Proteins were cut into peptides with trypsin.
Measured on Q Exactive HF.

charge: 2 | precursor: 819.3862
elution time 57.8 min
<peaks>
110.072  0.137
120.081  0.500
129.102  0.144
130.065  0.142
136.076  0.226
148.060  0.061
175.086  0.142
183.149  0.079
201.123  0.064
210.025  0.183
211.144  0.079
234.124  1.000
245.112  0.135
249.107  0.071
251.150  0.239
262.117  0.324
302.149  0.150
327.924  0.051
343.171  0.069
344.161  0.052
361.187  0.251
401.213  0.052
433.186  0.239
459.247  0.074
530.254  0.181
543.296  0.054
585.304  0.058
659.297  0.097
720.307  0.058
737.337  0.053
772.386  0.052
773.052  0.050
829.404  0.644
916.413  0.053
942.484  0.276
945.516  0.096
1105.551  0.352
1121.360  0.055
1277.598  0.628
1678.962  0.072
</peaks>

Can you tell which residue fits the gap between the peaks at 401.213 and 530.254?
The two peaks differ by 129.041; this matches glutamate (E), residue mass 129.043.

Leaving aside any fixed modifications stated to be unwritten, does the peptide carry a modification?
None to report.

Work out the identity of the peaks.
120.081 (Imm-F), 136.076 (Imm-Y), 148.060 (y1), 234.124 (a2), 245.112 (y2), 262.117 (b2), 343.171 (b3-18), 344.161 (b3-17), 361.187 (b3), 401.213 (y3), 530.254 (y4), 659.297 (y5), 772.386 (y6), 829.404 (y7), 942.484 (y8), 1105.551 (y9), 1277.598 (y11)

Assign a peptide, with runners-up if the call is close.
NFVGDYLGLEERPE, 90%

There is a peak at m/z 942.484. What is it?
The ion y8 gives the peak at m/z 942.484; it corresponds to the last 8 residues (LGLEERPE), charge 1+.

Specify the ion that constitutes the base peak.
The m/z 234.124 peak is a2, meaning the first 2 residues (NF), charge 1+, minus CO.

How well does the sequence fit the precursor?
The calculated m/z is 819.3939, so the error is -9.4 ppm.

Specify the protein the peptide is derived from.
Myosin IF (Myo1f, Q8CG29), residues 738 to 751.